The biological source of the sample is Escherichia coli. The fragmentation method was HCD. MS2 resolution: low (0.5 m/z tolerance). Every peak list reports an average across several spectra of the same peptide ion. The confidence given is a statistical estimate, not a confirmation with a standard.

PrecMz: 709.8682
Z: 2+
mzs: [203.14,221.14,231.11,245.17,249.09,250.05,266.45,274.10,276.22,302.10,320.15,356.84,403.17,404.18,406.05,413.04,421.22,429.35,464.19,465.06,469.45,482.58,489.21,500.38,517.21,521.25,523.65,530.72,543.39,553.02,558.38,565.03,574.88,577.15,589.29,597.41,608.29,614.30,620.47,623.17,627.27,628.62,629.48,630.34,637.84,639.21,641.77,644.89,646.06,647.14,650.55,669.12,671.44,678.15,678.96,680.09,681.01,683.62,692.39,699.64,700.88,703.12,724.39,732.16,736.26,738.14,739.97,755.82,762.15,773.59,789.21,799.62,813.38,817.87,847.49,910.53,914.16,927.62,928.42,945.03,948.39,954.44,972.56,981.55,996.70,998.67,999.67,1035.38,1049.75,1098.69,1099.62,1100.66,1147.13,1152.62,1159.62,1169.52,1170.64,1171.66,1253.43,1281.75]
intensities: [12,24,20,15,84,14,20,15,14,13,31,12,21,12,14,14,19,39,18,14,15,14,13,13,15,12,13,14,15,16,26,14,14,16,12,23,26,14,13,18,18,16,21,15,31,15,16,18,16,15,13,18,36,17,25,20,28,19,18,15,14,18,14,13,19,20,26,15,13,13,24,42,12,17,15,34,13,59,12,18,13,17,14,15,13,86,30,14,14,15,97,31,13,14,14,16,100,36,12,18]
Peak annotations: 221.14 is a2 | 231.11 is b2-H2O | 249.09 is b2 | 302.10 is b3-H2O | 320.15 is b3 | 403.17 is b4-H2O | 421.22 is b4 | 429.35 is y3 | 558.38 is y4 | 671.44 is y5 | 799.62 is y6 | 910.53 is y7-NH3 | 927.62 is y7 | 928.42 is y7 iso1 | 981.55 is y8-NH3 | 998.67 is y8 | 999.67 is y8 iso1 | 1099.62 is y9 | 1100.66 is y9 iso1 | 1170.64 is y10 | 1171.66 is y10 iso1
Candidates:
#1 M[Oxidation]TATAQQLEYL[Label:13C(6)]K (0.99)
Molecular formula: C55[13C]6H101N15O21S
From protein: Adenine phosphoribosyltransferase (apt, P69503)
Organism: Escherichia coli